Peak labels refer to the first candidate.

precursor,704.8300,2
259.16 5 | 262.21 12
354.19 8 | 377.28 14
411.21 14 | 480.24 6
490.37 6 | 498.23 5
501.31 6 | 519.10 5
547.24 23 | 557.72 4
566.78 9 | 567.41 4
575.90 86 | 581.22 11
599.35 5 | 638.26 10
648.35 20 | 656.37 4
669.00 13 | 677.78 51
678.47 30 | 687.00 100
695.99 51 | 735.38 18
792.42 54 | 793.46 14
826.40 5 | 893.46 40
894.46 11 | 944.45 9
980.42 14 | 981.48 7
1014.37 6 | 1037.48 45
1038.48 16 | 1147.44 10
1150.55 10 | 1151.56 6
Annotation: 262.21 -> y2 +SR | 377.28 -> y3 +D | 490.37 -> y4 +L | 547.24 -> y5 +G | 648.35 -> y6 +T | 735.38 -> y7 +S | 792.42 -> y8 +G | 893.46 -> y9 +T | 980.42 -> y10 +S | 1037.48 -> y11 +G | 1150.55 -> y12 +I | 575.90 -> y12(2+) | 259.16 -> b2 +EE | 1147.44 -> b12 | 566.78 -> y12-18(2+) | 354.19 -> b3-18 | 411.21 -> b4-18 | 498.23 -> b5-18 | 599.35 -> b6-18 | 656.37 -> b7-18 | 1014.37 -> b11-18 | 695.99 -> parent-18(2+) | 793.46 -> y8 13C | 894.46 -> y9 13C | 981.48 -> y10 13C | 1038.48 -> y11 13C | 1151.56 -> y12 13C
Likeliest peptide: EEIGSTGSTGLDSR (confidence 0.99)
Molecular formula: C55H93N17O26
Mass error: -1.6 ppm
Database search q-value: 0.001
Neutral mass: 1407.645 Da
Residues whose order the peaks leave open: S13-R14

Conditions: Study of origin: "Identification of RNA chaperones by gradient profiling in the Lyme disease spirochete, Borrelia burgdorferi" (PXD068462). The sample was taken from Borreliella burgdorferi. Gradient profiling of Borrelia burgdorferi lysate on a glycerol gradient to find RNA-binding proteins that co-sediment with small RNAs and nascent mRNAs. Proteins in each gradient fraction of one lysate were identified by label-free LC-MS/MS; candidate proteins were then tested for RNA chaperone activity in vitro. Sample conditions: run type: fraction series; strain: B31-5A4; material: cell lysate; medium: BSK-II medium; extract: glycerol gradient 10-40% fraction; fraction: fraction 7. The proteins were cleaved with trypsin. Mass spectrometer: LTQ Orbitrap Velos. Fragmentation method: CID. Fragment m/z values are accurate only to about 0.5.